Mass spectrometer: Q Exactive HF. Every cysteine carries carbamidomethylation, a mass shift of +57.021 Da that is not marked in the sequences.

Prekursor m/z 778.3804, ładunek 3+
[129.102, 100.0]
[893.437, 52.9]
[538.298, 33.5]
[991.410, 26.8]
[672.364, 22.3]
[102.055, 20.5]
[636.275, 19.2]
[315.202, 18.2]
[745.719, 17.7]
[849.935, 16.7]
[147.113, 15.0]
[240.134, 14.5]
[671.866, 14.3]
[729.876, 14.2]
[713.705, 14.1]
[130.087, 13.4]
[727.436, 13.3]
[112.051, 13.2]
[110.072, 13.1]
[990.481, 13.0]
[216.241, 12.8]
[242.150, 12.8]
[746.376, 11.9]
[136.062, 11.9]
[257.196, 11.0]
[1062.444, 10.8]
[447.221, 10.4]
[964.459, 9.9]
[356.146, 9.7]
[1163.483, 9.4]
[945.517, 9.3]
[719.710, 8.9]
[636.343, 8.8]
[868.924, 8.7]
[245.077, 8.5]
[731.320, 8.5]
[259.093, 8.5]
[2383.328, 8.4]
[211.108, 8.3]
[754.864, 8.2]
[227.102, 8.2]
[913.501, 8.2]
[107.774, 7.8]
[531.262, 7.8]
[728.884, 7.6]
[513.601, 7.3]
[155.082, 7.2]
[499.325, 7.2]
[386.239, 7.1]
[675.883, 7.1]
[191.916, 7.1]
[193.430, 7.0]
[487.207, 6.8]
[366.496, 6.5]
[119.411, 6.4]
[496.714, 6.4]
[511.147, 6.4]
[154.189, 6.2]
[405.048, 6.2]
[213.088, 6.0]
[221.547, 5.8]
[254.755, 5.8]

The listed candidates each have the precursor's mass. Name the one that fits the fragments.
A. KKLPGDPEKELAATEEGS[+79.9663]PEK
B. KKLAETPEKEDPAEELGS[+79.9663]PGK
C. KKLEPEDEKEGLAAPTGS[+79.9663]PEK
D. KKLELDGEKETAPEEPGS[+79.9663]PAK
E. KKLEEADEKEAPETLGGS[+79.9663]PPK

Answer: D

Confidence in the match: 0.99
Peak identities: 147.113 (y1); 315.202 (y3); 636.275 (y6); 991.410 (y9); 1062.444 (y10); 1163.483 (y11); 257.196 (b2); 129.102 (b2++); 499.325 (b4); 727.436 (b6); 913.501 (b8); 636.343 (b11++); 671.866 (b12++); 130.087 (y1-NH3); 538.298 (y6-H3PO4); 893.437 (y9-H3PO4); 447.221 (y9-H3PO4++); 487.207 (y9-H2O++); 964.459 (y10-H3PO4); 754.864 (y15-H3PO4++); 868.924 (y17-H3PO4++); 745.719 (precursor-H3PO4+++); 155.082 (int. PG); 227.102 (int. PE); 259.093 (int. EE); 356.146 (int. PEE); 102.055 (imm(E)); 672.364 (b12++ M+1)